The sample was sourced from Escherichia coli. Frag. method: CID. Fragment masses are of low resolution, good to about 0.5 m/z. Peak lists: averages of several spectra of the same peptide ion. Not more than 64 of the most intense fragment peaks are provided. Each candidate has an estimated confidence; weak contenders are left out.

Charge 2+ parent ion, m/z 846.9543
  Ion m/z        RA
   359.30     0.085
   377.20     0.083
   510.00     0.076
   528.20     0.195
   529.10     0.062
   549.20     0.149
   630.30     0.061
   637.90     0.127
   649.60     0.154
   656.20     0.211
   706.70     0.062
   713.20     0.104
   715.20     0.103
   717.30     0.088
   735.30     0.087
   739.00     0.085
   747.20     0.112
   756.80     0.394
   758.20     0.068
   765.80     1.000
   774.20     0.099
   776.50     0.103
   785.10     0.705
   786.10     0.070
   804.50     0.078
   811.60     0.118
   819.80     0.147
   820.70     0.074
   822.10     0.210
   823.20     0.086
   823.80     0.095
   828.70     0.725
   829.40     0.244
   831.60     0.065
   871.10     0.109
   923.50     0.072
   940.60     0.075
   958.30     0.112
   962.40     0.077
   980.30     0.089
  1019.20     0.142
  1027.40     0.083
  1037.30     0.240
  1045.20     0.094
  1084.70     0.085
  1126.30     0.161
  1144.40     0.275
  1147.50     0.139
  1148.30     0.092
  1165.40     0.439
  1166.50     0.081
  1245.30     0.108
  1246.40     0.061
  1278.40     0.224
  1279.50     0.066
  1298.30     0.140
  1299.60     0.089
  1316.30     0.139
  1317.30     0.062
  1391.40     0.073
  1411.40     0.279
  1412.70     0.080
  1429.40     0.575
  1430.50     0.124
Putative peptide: VTTIIQGGTSSVTALTGS
Match probability: 0.99
Modifications: none
Theoretical neutral mass: 1691.8941 Da
Share of listed intensity explained: 43%
Backbone bonds with an ion: 13 of 17
Source protein: Isocitrate lyase (aceA, P0A9G6)
Stretches of unproven order: V1-T3, T16-S18
Marked peaks:
  377.20 y4
  549.20 y6
  735.30 y8
  822.10 y9
  923.50 y10
  980.30 y11
  1037.30 y12
  1165.40 y13
  1278.40 y14
  1391.40 y15
  528.20 b5
  656.20 b6
  713.20 b7
  871.10 b9
  958.30 b10
  1045.20 b11
  1144.40 b12
  1245.30 b13
  1429.40 b15
  630.30 y7-H2O
  962.40 y11-H2O
  510.00 b5-H2O
  1027.40 b11-H2O
  1126.30 b12-H2O
  1299.60 b14-NH3
  1412.70 b15-NH3
  529.10 b5 isotope
  823.20 y9 isotope
  1166.50 y13 isotope
  1246.40 b13 isotope
  1279.50 y14 isotope
  1430.50 b15 isotope